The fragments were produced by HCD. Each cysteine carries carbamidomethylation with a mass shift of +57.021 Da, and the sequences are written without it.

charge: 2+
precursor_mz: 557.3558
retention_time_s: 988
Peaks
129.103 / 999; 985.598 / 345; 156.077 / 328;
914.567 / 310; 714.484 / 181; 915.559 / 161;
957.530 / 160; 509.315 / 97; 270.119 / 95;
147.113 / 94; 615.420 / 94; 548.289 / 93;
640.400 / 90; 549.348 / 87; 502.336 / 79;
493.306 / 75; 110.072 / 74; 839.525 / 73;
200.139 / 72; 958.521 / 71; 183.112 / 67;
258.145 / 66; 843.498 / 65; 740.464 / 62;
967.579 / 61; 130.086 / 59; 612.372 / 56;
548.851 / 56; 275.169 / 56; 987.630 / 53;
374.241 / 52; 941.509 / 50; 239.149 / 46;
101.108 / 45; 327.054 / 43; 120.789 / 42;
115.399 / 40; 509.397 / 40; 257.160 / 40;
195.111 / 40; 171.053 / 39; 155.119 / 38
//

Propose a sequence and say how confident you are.
KAAEVLKVQK - secure

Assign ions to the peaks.
a1 (101.108), y1-H2O (129.103), y1-NH3 (130.086), y1 (147.113), b2-NH3 (183.112), b2 (200.139), y2-H2O (257.160), y2-NH3 (258.145), y2 (275.169), y3 (374.241), y9++ (493.306), y4 (502.336), b6 (612.372), y5 (615.420), y6 (714.484), b7 (740.464), b8 (839.525), y8 (914.567), b9 (967.579), y9 (985.598)

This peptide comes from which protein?
Transcription factor E2F3 (E2F3, O00716), residues 206 to 215.

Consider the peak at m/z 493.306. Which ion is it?
m/z 493.306: y9++, the last 9 residues (AAEVLKVQK), charge 2+.